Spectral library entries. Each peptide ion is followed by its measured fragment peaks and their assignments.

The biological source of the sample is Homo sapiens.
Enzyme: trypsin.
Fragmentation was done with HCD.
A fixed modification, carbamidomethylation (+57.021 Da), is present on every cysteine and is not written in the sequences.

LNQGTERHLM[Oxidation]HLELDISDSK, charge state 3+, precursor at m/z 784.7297
  101.072 (I=9) [imm. Q]
  110.072 (I=21) [imm. H]
  129.103 (I=47) [y1-H2O]
  130.086 (I=20) [y1-NH3]
  136.076 (I=10)
  147.113 (I=34) [y1]
  183.113 (I=8)
  211.108 (I=8) [b2-NH3]
  216.135 (I=15) [y2-H2O]
  228.135 (I=21) [b2]
  234.145 (I=100) [y2]
  349.174 (I=8) [y3]
  436.203 (I=17) [y4]
  468.737 (I=9) [b8 2+]
  525.279 (I=8) [b9 2+]
  549.288 (I=31) [y5]
  578.796 (I=9) [y10 2+]
  598.794 (I=10) [b10 2+]
  599.299 (I=10) [b10 2+ isotope]
  621.329 (I=8)
  635.330 (I=8)
  653.327 (I=25)
  664.320 (I=8) [y6]
  667.326 (I=15) [b11 2+]
  667.827 (I=17) [b11 2+ isotope]
  677.309 (I=11)
  691.868 (I=9)
  709.351 (I=13)
  709.876 (I=10)
  723.873 (I=13) [b12 2+]
  724.367 (I=14)
  729.691 (I=7)
  747.031 (I=11) [y19 3+]
  747.367 (I=26) [y19 3+ isotope]
  751.023 (I=10)
  756.389 (I=13)
  763.395 (I=47) [p-CH4SO 3+]
  763.728 (I=99) [p-CH4SO 3+ isotope]
  777.404 (I=14) [y7]
  778.720 (I=9) [p-H2O 3+]
  779.054 (I=33) [p-NH3 3+]
  788.385 (I=14) [b13 2+]
  870.443 (I=17)
  870.945 (I=20)
  902.451 (I=21) [b15 2+]
  902.949 (I=34) [b15 2+ isotope]
  906.445 (I=30) [y8]
  908.458 (I=7)
  936.468 (I=8) [b8]
  958.981 (I=8) [b16 2+]
  966.989 (I=8) [y17-CH4SO 2+]
  998.998 (I=12) [y17 2+]
  999.502 (I=21) [y17 2+ isotope]
  1019.523 (I=18) [y9]
  1028.026 (I=14)
  1028.521 (I=23)
  1049.550 (I=8) [b9]
  1050.549 (I=8) [b9 isotope]
  1051.519 (I=9) [b18-NH3 2+]
  1055.007 (I=11)
  1060.022 (I=21) [b18 2+]
  1060.519 (I=40) [b18 2+ isotope]
  1063.025 (I=9) [y18 2+]
  1156.579 (I=9) [y10]
Est. probability: 0.99

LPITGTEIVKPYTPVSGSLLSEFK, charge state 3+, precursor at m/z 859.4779
  101.071 (I=8)
  120.081 (I=35) [imm. F]
  129.103 (I=39) [y1-H2O]
  136.076 (I=28) [imm. Y]
  147.113 (I=15) [y1]
  159.076 (I=6) [int(TG)]
  159.092 (I=7)
  169.134 (I=9)
  183.149 (I=72) [a2]
  185.165 (I=6)
  187.144 (I=7) [int(IT-CO)]
  211.144 (I=100) [b2]
  215.140 (I=6) [int(IT)]
  224.509 (I=7)
  243.134 (I=7) [int(EI)]
  244.094 (I=8)
  258.145 (I=7) [int(GSL)]
  261.124 (I=6) [int(PY)]
  294.182 (I=22) [y2]
  312.192 (I=7) [int(PIT)]
  324.228 (I=18) [b3]
  362.172 (I=15) [int(PYT)]
  425.276 (I=24) [b4]
  490.267 (I=18) [int(KPYT)]
  510.256 (I=6) [y4]
  582.320 (I=25) [y11 2+]
  654.431 (I=43)
  698.398 (I=7) [b13-H2O 2+]
  699.866 (I=6)
  707.405 (I=6) [b13 2+]
  707.910 (I=14)
  712.389 (I=23) [b7]
  754.401 (I=7)
  758.348 (I=6)
  762.901 (I=31) [y14 2+]
  766.896 (I=18)
  821.786 (I=40) [y23 3+]
  825.403 (I=7)
  825.473 (I=28) [b8]
  827.450 (I=15)
  853.475 (I=35) [p-H2O 3+]
  891.521 (I=9)
  892.023 (I=16)
  924.546 (I=38) [b9]
  953.578 (I=36)
  967.510 (I=25) [y9]
  995.462 (I=7)
  998.046 (I=8)
  998.446 (I=6)
  1024.615 (I=17)
  1048.069 (I=8) [y19 2+]
  1052.638 (I=6) [b10]
  1066.576 (I=6) [y10]
  1076.579 (I=31) [y20 2+]
  1077.080 (I=48) [y20 2+ isotope]
  1118.099 (I=7) [y21-H2O 2+]
  1121.493 (I=9)
  1127.105 (I=88) [y21 2+]
  1163.634 (I=68) [y11]
  1183.652 (I=32) [y22 2+]
  1232.169 (I=7) [y23 2+]
  1264.676 (I=7) [y12]
  1413.790 (I=7) [b13]
  1524.788 (I=30) [y14]
Est. probability: 0.99

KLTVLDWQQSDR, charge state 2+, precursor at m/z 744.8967
  120.081 (I=3)
  129.103 (I=91)
  130.087 (I=3)
  136.076 (I=3)
  147.113 (I=2)
  167.119 (I=3)
  173.129 (I=11) [int(TV-CO)]
  175.120 (I=51) [y1]
  183.150 (I=7)
  185.130 (I=7)
  197.129 (I=5)
  197.166 (I=18)
  201.125 (I=11) [int(TV)]
  203.122 (I=6)
  214.192 (I=8) [a2]
  224.177 (I=10) [b2-H2O]
  225.161 (I=15) [b2-NH3]
  242.188 (I=26) [b2]
  251.176 (I=2)
  252.109 (I=2)
  264.173 (I=3)
  273.123 (I=2) [y2-NH3]
  281.198 (I=3)
  294.183 (I=7)
  296.199 (I=11) [int(LTV-H2O)]
  307.216 (I=11)
  314.208 (I=6) [int(LTV)]
  315.145 (I=2) [int(WQ)]
  326.210 (I=2) [b3-NH3]
  327.276 (I=2)
  341.257 (I=6)
  343.236 (I=7) [b3]
  355.271 (I=2)
  377.180 (I=9) [y3]
  396.298 (I=3)
  414.308 (I=7) [a4]
  424.292 (I=3) [b4-H2O]
  429.236 (I=3) [int(TVLD)]
  442.305 (I=7) [b4]
  488.217 (I=6) [y4-NH3]
  505.239 (I=13) [y4]
  527.394 (I=3) [a5]
  555.388 (I=7) [b5]
  603.297 (I=3)
  616.275 (I=7) [y5-NH3]
  631.288 (I=3)
  633.298 (I=9) [y5]
  652.404 (I=3) [b6-H2O]
  670.418 (I=8) [b6]
  801.376 (I=2)
  802.359 (I=2) [y6-NH3]
  819.378 (I=100) [y6]
  820.515 (I=2)
  916.404 (I=3) [y7-H2O]
  934.406 (I=54) [y7]
  1006.510 (I=2)
  1047.490 (I=54) [y8]
  1146.561 (I=28) [y9]
  1203.570 (I=3)
  1229.594 (I=6) [y10-H2O]
  1247.605 (I=47) [y10]
  1342.683 (I=2) [y11-H2O]
  1360.680 (I=15) [y11]
  1361.705 (I=9)
Est. probability: 0.99